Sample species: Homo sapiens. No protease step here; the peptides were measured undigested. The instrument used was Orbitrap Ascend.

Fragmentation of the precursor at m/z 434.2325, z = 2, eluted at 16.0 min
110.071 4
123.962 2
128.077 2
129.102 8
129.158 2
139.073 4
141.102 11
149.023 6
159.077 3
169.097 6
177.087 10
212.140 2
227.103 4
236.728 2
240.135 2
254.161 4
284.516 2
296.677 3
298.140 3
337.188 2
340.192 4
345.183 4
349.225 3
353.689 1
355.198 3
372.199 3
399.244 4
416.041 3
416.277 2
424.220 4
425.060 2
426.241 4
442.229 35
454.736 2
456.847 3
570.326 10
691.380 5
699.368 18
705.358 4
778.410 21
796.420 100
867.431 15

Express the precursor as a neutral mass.
The m/z less the proton mass (1.00728), all multiplied by 2, is 866.450 Da.

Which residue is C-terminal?
A, that is, alanine.

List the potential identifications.
1. APEKPSAPA | 0.85
2. APEKPSPAA | 0.10
These differ by one swap of neighbours.

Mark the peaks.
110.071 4 ?
123.962 2 ?
128.077 2 ?
129.102 8 ?
129.158 2 ?
139.073 4 ?
141.102 11 a2
149.023 6 ?
159.077 3 int SA
169.097 6 b2
177.087 10 ?
212.140 2 ?
227.103 4 int PE
236.728 2 ?
240.135 2 y3-H2O
254.161 4 ?
284.516 2 ?
296.677 3 ?
298.140 3 b3
337.188 2 int PEK-H2O
340.192 4 ?
345.183 4 ?
349.225 3 ?
353.689 1 ?
355.198 3 int PEK
372.199 3 ?
399.244 4 ?
416.041 3 ?
416.277 2 ?
424.220 4 y5-H2O
425.060 2 ?
426.241 4 ?
442.229 35 y5
454.736 2 ?
456.847 3 ?
570.326 10 y6
691.380 5 ?
699.368 18 y7
705.358 4 ?
778.410 21 b8
796.420 100 y8
867.431 15 ?

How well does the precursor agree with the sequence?
Referenced to the computed m/z of 434.2322, the error is +0.8 ppm.